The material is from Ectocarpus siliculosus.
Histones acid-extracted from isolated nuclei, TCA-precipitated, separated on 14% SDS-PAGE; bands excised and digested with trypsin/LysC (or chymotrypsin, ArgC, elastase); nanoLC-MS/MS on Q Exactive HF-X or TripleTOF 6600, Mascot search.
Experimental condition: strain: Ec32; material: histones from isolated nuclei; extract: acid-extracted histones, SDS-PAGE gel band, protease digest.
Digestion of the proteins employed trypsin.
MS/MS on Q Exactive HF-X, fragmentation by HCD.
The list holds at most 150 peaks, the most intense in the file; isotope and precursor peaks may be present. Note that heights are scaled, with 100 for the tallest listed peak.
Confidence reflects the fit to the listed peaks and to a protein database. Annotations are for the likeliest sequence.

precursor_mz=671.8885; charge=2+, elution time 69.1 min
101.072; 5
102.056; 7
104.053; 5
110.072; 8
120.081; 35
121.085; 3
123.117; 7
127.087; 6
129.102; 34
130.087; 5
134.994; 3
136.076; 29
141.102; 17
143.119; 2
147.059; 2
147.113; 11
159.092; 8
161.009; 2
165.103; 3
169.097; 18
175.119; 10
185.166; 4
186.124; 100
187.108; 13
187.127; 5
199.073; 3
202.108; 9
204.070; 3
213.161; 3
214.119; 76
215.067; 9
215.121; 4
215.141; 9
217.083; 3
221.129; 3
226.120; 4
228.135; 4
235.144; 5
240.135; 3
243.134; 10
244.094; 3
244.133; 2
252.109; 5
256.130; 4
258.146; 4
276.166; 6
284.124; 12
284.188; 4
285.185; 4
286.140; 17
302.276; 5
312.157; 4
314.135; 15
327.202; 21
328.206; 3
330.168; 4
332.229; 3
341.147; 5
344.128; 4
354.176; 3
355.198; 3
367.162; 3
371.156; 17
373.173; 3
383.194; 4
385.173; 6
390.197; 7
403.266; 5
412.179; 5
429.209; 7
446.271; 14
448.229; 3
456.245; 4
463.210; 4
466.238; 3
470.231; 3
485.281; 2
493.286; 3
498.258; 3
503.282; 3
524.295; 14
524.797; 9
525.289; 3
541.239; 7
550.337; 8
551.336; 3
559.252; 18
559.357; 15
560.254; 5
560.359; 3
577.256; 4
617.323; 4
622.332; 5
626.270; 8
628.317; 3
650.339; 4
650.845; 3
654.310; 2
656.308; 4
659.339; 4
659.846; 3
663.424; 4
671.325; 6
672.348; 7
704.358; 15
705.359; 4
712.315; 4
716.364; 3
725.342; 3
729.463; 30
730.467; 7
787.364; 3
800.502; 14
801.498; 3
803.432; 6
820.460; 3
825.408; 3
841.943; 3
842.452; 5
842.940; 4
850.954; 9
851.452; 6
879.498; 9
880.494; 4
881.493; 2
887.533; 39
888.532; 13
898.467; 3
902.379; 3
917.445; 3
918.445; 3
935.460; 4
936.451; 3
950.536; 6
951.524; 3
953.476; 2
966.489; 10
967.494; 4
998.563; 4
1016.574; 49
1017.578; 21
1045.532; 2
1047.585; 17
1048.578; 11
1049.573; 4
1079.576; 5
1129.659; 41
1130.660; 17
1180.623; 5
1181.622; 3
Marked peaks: 175.12 (y1), 276.17 (y2), 446.27 (y4), 559.36 (y5), 729.46 (y7), 800.50 (y8), 887.53 (y9), 1016.57 (y10), 1129.66 (y11), 214.12 (b2), 327.20 (b3), 456.25 (b4), 998.56 (y10-H2O), 654.31 (b7-NH3), 879.50 (b9-H2O), 186.12 (a2), 185.17 (int(VI-CO)), 199.07 (int(ES-H2O)), 213.16 (int(VI)), 215.14 (int(IT)), 217.08 (int(ES)), 243.13 (int(IE)), 312.16 (int(IES-H2O)), 330.17 (int(IES)), 102.06 (immonium E), 187.13 (a2 M+1), 215.12 (b2 M+1), 328.21 (b3 M+1), 560.36 (y5 M+1), 730.47 (y7 M+1), 801.50 (y8 M+1), 880.49 (b9-H2O M+1), 881.49 (b9-H2O M+2), 888.53 (y9 M+1), 1017.58 (y10 M+1), 1130.66 (y11 M+1)
Putative peptide: NVIESAGILGITR, confident
Modified residues: none | Monoisotopic mass: 1341.7616 Da | Share of listed intensity explained: 44% | Bonds covered: 9 of 12 | From protein: Epimerase/dehydrogenase (Esi_0125_0030, D7FJ06) | Location: 140-152 | Protein's organism: Ectocarpus siliculosus | Precursor neutral mass: 1341.762 Da | Order not shown by the fragments: N1-V2, G7-I8, G10-I11